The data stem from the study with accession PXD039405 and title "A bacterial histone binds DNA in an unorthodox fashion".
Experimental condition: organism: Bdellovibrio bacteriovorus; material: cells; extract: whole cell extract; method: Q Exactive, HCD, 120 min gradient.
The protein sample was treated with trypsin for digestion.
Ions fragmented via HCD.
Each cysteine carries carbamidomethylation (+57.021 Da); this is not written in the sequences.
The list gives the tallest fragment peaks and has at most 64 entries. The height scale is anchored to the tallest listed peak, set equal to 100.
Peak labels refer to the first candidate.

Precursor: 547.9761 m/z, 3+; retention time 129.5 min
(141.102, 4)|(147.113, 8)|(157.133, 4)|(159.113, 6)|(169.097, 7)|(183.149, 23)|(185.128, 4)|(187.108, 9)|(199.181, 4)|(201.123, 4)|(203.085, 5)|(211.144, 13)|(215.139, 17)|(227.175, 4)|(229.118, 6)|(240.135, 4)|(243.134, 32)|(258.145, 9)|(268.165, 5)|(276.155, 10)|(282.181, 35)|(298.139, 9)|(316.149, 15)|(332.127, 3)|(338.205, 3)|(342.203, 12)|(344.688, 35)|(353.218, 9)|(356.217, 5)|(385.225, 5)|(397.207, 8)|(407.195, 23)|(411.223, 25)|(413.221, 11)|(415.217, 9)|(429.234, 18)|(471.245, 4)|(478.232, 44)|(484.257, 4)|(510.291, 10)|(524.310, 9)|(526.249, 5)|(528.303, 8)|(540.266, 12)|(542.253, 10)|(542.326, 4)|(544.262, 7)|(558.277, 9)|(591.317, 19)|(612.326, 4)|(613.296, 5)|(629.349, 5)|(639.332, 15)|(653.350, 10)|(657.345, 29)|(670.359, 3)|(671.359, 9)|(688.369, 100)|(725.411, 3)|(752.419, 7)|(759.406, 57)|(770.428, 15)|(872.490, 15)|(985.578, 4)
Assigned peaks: 141.102 [int. AP-CO], 147.113 [y1], 157.133 [int. IA-CO], 159.113 [int. VS-CO], 169.097 [int. AP], 183.149 [int. PI-CO], 185.128 [int. IA], 187.108 [int. VS], 199.181 [int. LI-CO], 201.123 [int. EV-CO], 203.085 [int. AM], 211.144 [int. PI], 215.139 [a2], 227.175 [int. LI], 229.118 [int. EV], 243.134 [b2], 258.145 [y2-H2O], 276.155 [y2], 282.181 [int. IAP], 298.139 [int. EVS-H2O], 316.149 [int. EVS], 332.127 [int. AME], 338.205 [int. ELI-H2O], 342.203 [b3], 344.688 [y6++], 353.218 [int. APIA], 356.217 [int. ELI], 407.195 [y3], 411.223 [b4-H2O], 413.221 [int. PIAM], 415.217 [int. EVSV], 429.234 [b4], 478.232 [y4], 510.291 [b5-H2O], 528.303 [b5], 591.317 [y5], 629.349 [a6], 639.332 [b6-H2O], 657.345 [b6], 670.359 [y6-H2O], 688.369 [y6], 752.419 [b7-H2O], 759.406 [y7], 770.428 [b7], 872.490 [y8], 985.578 [y9]
Sequence: IEVSVELIAPIAMEK
How sure: 0.99
Formula: C74H128N16O23S | Monoisotopic mass: 1640.9059 Da | Precursor error: +0.3 ppm | Protein match: Elongation factor Tu (tuf, Q6MJ00) | Taxon: Bdellovibrio bacteriovorus | Neutral mass: 1640.906 Da